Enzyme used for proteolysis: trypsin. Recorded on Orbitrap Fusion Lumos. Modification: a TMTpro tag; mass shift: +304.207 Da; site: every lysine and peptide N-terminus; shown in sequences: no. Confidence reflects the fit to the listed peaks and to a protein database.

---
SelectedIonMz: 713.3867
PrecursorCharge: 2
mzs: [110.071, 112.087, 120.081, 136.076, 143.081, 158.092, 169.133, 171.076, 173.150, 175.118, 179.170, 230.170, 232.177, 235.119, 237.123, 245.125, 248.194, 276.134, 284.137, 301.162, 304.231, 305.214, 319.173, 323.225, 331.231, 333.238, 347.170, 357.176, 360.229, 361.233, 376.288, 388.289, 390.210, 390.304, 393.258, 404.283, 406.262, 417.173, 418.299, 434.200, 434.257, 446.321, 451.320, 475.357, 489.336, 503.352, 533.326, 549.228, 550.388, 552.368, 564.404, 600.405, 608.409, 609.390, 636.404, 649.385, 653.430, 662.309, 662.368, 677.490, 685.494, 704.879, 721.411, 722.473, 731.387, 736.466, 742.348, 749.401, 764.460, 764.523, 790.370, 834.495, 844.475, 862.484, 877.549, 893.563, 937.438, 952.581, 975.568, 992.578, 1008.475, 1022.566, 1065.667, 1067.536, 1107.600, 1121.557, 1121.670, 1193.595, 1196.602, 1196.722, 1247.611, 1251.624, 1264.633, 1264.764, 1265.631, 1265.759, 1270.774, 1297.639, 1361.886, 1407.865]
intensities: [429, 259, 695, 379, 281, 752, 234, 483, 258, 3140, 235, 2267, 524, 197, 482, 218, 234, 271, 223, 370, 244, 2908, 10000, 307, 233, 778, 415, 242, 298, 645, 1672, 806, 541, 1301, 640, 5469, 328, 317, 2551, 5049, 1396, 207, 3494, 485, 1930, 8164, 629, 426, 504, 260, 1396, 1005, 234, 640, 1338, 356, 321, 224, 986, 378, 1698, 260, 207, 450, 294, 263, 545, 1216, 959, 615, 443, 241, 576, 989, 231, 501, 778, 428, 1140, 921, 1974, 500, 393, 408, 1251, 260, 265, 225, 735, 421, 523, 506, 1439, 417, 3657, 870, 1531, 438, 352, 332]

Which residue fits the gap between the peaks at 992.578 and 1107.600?
It works out to 115.022, which fits aspartate (D) (residue mass 115.027).

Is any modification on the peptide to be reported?
No, none.

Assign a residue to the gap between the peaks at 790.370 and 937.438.
The difference is 147.068, which corresponds to phenylalanine (F), residue mass 147.068.

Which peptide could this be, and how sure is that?
IAFQLDDGSR (near certain)

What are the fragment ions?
{"Imm-R-NH3": 112.087, "Imm-F": 120.081, "y1-NH3": 158.092, "y1": 175.118, "y2-NH3": 245.125, "y3-H2O": 301.162, "cleaved tag": 305.214, "y3": 319.173, "AFQ internal": 347.170, "QLD internal": 357.176, "a1": 390.304, "y4-NH3": 417.173, "b1": 418.299, "y4": 434.200, "b2": 489.336, "y5": 549.228, "a3": 608.409, "b3": 636.404, "y6": 662.309, "precursor-NH3++": 704.879, "a4": 736.466, "b4": 764.460, "y7": 790.370, "b5": 877.549, "y8": 937.438, "b6": 992.578, "y9": 1008.475, "b7": 1107.600}

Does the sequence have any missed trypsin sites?
Missed cleavages: none.

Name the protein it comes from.
Tether containing UBX domain for GLUT4 (Aspscr1, Q8VBT9), residues 94 to 103.